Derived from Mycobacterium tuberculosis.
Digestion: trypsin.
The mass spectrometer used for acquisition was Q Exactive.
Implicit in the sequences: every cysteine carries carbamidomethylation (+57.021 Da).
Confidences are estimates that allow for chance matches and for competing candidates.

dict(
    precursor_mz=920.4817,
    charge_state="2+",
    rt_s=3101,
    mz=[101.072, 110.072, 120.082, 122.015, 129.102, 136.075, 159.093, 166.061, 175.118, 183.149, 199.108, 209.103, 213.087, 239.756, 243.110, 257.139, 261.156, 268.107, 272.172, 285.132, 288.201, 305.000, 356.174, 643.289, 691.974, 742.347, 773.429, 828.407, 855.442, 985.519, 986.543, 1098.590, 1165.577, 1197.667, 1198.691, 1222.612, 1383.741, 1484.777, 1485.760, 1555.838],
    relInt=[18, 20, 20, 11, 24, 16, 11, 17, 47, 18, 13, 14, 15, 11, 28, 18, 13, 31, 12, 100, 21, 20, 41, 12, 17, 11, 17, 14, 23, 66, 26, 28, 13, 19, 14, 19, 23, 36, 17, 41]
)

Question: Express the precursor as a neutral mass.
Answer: Applying (m/z − 1.00728) × 2 yields 1838.949 Da.

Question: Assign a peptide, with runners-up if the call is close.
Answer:
#1 FHATGEVLPDSVVAELR (confidence 99%)

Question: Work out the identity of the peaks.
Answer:
110.072	imm. H
120.082	imm. F
175.118	y1
209.103	internal-HA
213.087	internal-PD
257.139	a2
285.132	b2
288.201	y2
356.174	b3
643.289	b6
742.347	b7
855.442	b8
985.519	y9
1098.590	y10
1197.667	y11
1383.741	y13
1484.777	y14
1555.838	y15

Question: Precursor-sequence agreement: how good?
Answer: Against the calculated m/z of 920.4836, the error is -2.1 ppm.